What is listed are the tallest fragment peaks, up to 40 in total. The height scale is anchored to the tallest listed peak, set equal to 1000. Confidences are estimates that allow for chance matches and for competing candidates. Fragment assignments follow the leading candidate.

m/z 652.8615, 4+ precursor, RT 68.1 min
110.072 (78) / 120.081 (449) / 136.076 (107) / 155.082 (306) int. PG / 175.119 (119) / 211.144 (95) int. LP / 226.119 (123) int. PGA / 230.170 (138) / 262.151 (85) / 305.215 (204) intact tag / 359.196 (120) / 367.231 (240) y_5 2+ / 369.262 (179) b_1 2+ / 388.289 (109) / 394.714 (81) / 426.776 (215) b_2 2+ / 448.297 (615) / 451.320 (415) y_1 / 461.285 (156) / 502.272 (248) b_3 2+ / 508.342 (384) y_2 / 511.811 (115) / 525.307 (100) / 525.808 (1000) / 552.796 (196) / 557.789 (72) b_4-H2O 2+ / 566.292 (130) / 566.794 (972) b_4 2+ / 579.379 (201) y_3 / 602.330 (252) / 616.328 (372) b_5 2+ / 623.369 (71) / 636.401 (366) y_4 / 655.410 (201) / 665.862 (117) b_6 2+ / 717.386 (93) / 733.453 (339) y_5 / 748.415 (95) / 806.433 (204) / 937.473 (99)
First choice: [TMTpro]-K[TMTpro]DC[Trioxidation]EVVMMIGLPGAGK[TMTpro], probability 0.90
Chemical formula: C94[13C]21H197N21[15N]6O33S3
Cleavages seen: 11 of 15
Source protein: Heterogeneous nuclear ribonucleoprotein U (HNRNPU, Q00839)
Residues: 495-510
Organism: Homo sapiens
Residues whose order the peaks leave open: M7-L11

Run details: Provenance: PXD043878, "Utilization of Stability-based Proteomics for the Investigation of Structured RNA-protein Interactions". Derived from Homo sapiens. Recorded for this sample: strain: LNCaP; material: nuclear lysate. The proteins were cleaved with trypsin. Instrument = Orbitrap Exploris 480; fragmentation = HCD.